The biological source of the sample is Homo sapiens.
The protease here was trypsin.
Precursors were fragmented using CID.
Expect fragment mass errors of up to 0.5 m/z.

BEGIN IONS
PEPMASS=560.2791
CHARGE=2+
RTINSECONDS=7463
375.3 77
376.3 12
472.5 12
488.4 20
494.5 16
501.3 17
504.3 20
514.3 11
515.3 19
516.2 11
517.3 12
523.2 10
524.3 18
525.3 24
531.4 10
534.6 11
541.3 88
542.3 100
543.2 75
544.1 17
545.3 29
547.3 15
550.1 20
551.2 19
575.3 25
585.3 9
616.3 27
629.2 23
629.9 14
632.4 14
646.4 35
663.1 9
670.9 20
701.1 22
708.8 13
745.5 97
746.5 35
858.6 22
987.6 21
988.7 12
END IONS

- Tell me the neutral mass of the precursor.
  The m/z less the proton mass (1.00728), all multiplied by 2, is 1118.544 Da.

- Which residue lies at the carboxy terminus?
  Residue: asparagine (N).

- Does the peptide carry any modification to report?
  Yes, the peptide has carbamidomethylation on C2.

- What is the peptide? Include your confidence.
  VC(+57.02)PFAGILEN (prob. 99%)

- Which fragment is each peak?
  * 375.3 = y3
* 488.4 = y4
* 545.3 = y5
* 616.3 = y6
* 504.3 = b4
* 575.3 = b5
* 632.4 = b6
* 745.5 = b7
* 858.6 = b8
* 987.6 = b9
* 547.3 = a5
* 376.3 = y3 iso1
* 746.5 = b7 iso1
* 988.7 = b9 iso1

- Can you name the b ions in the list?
  b4, b5, b6, b7, b8 and b9.